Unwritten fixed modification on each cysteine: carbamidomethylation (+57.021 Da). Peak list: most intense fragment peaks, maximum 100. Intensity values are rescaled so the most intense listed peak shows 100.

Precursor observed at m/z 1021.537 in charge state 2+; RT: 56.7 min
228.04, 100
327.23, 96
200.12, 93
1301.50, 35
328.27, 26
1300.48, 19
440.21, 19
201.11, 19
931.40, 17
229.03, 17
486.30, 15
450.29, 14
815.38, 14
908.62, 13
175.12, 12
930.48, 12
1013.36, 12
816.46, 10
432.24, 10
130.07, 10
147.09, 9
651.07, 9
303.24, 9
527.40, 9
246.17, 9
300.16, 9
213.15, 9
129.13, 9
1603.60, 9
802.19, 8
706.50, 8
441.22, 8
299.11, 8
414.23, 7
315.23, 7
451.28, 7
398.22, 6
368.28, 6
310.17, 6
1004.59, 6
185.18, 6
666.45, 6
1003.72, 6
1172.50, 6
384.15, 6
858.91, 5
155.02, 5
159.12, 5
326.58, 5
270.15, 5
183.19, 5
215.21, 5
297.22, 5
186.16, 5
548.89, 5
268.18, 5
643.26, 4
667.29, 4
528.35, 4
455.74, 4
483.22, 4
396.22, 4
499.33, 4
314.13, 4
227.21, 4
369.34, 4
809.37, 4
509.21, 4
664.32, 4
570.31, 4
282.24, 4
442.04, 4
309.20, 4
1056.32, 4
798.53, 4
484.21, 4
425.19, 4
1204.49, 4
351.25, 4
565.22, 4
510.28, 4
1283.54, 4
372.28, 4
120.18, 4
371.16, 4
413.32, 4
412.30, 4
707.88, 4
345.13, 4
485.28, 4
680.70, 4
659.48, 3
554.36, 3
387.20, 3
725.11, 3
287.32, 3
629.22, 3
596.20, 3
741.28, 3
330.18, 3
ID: NIVISSQPGTDDRVQWVK [high, 99%]
Calculated mass: 2041.0593 Da
Matched intensity: 51%
Bonds covered: 11 of 17
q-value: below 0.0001
Assignments:
* 129.13 = y1-H2O
* 130.07 = y1-NH3
* 147.09 = y1
* 159.12 = immonium W
* 200.12 = a2
* 228.04 = b2
* 246.17 = y2
* 299.11 = a3
* 309.20 = b3-H2O
* 310.17 = b3-NH3
* 327.23 = b3
* 412.30 = a4
* 414.23 = y3-H2O
* 432.24 = y3
* 440.21 = b4
* 499.33 = a5
* 509.21 = b5-H2O
* 527.40 = b5
* 596.20 = b6-H2O
* 651.07 = y11^2
* 659.48 = y5
* 798.53 = y6-NH3
* 802.19 = y14^2
* 815.38 = y6
* 930.48 = y7
* 1013.36 = parent-NH3^2
* 1283.54 = y11-NH3
* 1300.48 = y11

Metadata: Digested with trypsin. Recorded on Orbitrap Fusion Lumos. Fragment masses are of low resolution, good to about 0.5 m/z.